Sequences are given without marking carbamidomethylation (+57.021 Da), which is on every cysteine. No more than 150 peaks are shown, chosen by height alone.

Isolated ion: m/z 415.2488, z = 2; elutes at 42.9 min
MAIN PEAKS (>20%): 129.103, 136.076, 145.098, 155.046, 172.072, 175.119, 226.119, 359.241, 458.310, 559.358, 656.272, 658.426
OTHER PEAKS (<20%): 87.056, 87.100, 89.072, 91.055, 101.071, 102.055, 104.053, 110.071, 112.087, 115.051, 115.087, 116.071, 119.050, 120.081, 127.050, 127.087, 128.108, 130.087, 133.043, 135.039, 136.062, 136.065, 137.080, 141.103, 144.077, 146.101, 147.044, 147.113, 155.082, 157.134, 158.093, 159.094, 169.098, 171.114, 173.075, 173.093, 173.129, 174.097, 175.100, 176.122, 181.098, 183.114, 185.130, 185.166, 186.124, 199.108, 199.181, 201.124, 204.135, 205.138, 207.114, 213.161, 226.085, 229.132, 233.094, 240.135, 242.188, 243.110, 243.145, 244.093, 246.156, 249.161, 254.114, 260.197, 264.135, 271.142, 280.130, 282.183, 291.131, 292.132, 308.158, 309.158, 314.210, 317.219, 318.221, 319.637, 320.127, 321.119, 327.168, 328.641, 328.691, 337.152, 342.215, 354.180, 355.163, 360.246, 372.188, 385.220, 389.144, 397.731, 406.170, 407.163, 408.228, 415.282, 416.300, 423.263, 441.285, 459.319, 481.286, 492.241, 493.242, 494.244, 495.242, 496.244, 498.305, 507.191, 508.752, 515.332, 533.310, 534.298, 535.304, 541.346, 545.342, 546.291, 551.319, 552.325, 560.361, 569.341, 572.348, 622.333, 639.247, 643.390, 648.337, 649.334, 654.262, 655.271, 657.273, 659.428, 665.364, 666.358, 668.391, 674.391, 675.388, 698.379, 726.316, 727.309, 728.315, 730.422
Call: GNVTVLAR (firm)
Mods: none | Formula: C35H64N12O11 | Theoretical neutral mass: 828.4818 Da | Precursor mass error: +1.6 ppm | Intensity explained: 36% | Bond coverage: 6 of 7 | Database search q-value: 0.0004 | Protein's organism: Bombyx mori | Order not shown by the fragments: G1-N2
Ions assigned:
175.119 y1
246.156 y2
359.241 y3
458.310 y4
559.358 y5
658.426 y6
172.072 b2
271.142 b3
372.188 b4
158.093 y1-NH3
229.132 y2-NH3
342.215 y3-NH3
441.285 y4-NH3
541.346 y5-H2O
155.046 b2-NH3
254.114 b3-NH3
354.180 b4-H2O
355.163 b4-NH3
144.077 a2
243.145 a3
314.210 internal-TVL
87.056 N immonium
112.087 R-NH3 immonium
173.075 b2+i
176.122 y1+i
360.246 y3+i
560.361 y5+i
659.428 y6+i

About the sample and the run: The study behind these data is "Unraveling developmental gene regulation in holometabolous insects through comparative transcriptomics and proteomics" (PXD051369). Sampled organism(s): Bombyx mori. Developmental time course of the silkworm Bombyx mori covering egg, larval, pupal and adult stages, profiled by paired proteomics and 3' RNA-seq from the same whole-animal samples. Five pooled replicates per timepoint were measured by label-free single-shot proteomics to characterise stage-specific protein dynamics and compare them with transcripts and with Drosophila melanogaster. The digest was prepared with trypsin. The instrument was Orbitrap Exploris 480, and the fragmentation method was HCD.